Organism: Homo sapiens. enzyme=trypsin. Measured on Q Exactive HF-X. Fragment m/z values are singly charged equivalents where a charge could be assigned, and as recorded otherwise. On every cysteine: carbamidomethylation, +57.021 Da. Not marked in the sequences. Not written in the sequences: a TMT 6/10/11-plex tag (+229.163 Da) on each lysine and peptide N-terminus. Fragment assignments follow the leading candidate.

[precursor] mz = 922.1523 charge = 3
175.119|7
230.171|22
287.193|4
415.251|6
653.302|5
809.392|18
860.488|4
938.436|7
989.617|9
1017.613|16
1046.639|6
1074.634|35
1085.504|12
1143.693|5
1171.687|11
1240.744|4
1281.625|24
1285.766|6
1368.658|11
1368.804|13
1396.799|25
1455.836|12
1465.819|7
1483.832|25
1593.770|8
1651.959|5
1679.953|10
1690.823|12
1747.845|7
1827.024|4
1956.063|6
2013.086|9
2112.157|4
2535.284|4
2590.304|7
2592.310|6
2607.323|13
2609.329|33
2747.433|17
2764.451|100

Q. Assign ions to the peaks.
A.
* 175.119 = y1 +R
* 653.302 = y5
* 809.392 = y7 +GV
* 938.436 = y8 +E
* 1085.504 = y9 +F
* 1281.625 = y11 +PV
* 1368.658 = y12 +S
* 1593.770 = y14 +PQ
* 1690.823 = y15 +P
* 1747.845 = y16 +G
* 287.193 = b1 +G
* 415.251 = b2 +Q
* 1017.613 = b6
* 1074.634 = b7 +G
* 1171.687 = b8 +P
* 1396.799 = b10 +PQ
* 1483.832 = b11 +S
* 1679.953 = b13 +PV
* 1827.024 = b14 +F
* 1956.063 = b15 +E
* 2013.086 = b16 +G
* 2112.157 = b17 +V
* 1465.819 = b11-H2O
* 989.617 = a6
* 1046.639 = a7
* 1143.693 = a8
* 1368.804 = a10
* 1455.836 = a11
* 1651.959 = a13
* 2764.451 = precursor
* 230.171 = whole tag

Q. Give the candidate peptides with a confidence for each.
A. GQSTGKGPPQSPVFEGVYNNSR
Certainty: 0.99

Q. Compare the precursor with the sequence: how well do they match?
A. The m/z should be 922.1521 in theory, so the error is +0.2 ppm.

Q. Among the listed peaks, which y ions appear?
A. y1, y5, y7, y8, y9, y11, y12, y14, y15 and y16.